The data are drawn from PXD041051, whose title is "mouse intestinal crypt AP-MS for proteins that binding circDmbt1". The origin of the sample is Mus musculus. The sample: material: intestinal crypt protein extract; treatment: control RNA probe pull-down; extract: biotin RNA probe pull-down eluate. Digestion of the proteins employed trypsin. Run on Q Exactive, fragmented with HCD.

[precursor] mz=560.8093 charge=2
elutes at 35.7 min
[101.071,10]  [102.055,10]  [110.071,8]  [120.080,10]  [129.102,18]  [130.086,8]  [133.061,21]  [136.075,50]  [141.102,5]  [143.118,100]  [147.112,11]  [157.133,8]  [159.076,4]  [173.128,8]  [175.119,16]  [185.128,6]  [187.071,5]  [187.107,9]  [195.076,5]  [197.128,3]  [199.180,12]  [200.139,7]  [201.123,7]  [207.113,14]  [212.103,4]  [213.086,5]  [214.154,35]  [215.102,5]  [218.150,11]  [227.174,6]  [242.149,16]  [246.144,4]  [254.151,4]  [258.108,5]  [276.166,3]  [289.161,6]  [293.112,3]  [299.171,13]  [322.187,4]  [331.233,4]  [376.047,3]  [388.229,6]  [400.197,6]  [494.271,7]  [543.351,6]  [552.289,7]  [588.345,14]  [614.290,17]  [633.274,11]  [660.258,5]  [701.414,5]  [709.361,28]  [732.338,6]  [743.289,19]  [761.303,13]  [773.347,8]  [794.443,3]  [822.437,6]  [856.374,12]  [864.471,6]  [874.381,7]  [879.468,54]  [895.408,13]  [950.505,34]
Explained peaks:
- y1, 175.119
- y4, 494.271
- y6, 709.361
- y7, 822.437
- y8, 879.468
- y9, 950.505
- b2, 242.149
- b3, 299.171
- a1, 143.118
- a2, 214.154
- precursor-NH3++, 552.289
- int(IS-CO), 173.128
- int(IS), 201.123
- imm. Q, 101.071
- imm. Y, 136.075
First choice: (cam)-LAGISQGVYR
Confidence in the match: 0.80